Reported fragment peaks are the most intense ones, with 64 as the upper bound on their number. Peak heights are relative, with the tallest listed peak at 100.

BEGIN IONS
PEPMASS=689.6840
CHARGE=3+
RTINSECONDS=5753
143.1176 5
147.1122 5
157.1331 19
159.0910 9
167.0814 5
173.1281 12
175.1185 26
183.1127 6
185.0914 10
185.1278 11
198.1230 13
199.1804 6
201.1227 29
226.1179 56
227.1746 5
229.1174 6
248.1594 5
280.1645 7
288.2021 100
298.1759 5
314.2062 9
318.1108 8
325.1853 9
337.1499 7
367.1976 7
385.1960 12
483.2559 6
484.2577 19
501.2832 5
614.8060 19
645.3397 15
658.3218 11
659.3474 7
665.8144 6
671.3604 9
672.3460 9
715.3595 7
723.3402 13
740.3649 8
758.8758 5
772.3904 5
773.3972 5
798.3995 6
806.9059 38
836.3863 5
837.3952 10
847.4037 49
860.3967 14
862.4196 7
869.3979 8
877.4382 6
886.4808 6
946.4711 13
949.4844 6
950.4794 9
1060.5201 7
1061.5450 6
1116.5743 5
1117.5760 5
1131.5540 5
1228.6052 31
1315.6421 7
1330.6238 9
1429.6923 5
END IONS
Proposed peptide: DLPQPSLSPASLHSQGFER selected as M+1
P(correct): 0.90
Mods: none
Share of listed intensity explained: 36%
Precursor neutral mass: 2066.030 Da (M+1 peak)
What each peak is:
- y3 2+, 226.12
- y15 2+, 806.91
- y11, 1228.61
- a2, 201.12
- y1, 175.12
- y11 2+, 614.81
- y7, 860.40
- y6, 723.34
- y12 2+, 658.32
- b13 2+, 672.35
- y16-NH3 2+, 862.42
- y9, 1060.52
- y12, 1315.64
- y15-NH3 2+, 798.40
- b2, 229.12
- y10, 1131.55
- a3, 298.18
Another precursor seems to contribute: EMGIVPSWGGTSR [z=2] - b3 318.11, y8 847.40, y9 946.47, y11 1116.57

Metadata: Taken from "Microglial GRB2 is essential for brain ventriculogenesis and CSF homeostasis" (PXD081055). Sample species: Mus musculus. Sample conditions: material: whole brain; genotype: wild type (Grb2 fl/fl control). The protein sample was treated with trypsin for digestion. Instrument: Q Exactive Plus (fragmentation by HCD).